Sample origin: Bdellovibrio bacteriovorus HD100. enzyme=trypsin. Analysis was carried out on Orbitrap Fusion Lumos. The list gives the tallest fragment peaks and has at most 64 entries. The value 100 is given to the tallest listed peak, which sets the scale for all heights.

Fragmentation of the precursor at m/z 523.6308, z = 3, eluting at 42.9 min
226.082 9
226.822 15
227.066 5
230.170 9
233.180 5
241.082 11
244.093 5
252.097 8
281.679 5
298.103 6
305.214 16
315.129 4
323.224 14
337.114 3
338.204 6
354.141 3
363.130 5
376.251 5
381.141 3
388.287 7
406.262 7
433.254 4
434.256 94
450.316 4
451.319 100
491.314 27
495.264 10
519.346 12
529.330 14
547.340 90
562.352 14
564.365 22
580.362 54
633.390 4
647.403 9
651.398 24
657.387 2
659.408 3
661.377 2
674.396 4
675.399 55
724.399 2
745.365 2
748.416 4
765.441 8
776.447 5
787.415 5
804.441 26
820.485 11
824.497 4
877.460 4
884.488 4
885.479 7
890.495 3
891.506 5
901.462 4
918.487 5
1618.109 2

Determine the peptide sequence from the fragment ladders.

The neutral mass calculated from the precursor m/z 523.6308 and charge 3+ is 1567.871 Da.

y series, reading in from the C-terminus, initial value water plus a proton (19.018):
y1 451.319: +432.301 = K(+304.21)
y2 580.362: +129.043 = E
y3 651.398: +71.036 = A
y4 765.441: +114.043 = N
MH+ minus the last y ion: 803.44 = a stretch that the mass alone does not identify

The b ions, taken from the N-terminus, build up from a proton (1.007):
b1 434.256: +433.249 = E with the terminal +304.21
b2 547.340: +113.084 = L/I
b3 675.399: +128.059 = Q
b4 804.441: +129.042 = E
b5 918.487: +114.046 = N
Final b -> MH+ less water: 632.38 = a stretch that the mass alone does not identify

The matched peptide reads (tmtpro)-ELQENAEK(tmtpro) and has a calculated mass of 1567.870 Da. The masses do not tell L from I, so that choice is not read from the ladders.

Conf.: 0.99
Labelled peaks: 451.319 (y1), 580.362 (y2), 651.398 (y3), 765.441 (y4), 434.256 (b1), 547.340 (b2), 675.399 (b3), 804.441 (b4), 918.487 (b5), 562.352 (y2-H2O), 281.679 (y2-H2O^2+), 633.390 (y3-H2O), 748.416 (y4-NH3), 877.460 (y5-NH3), 529.330 (b2-H2O), 657.387 (b3-H2O), 787.415 (b4-NH3), 901.462 (b5-NH3), 406.262 (a1), 519.346 (a2), 647.403 (a3), 776.447 (a4), 890.495 (a5), 226.082 (internal EN-H2O), 244.093 (internal EN), 315.129 (internal ENA), 305.214 (intact tag)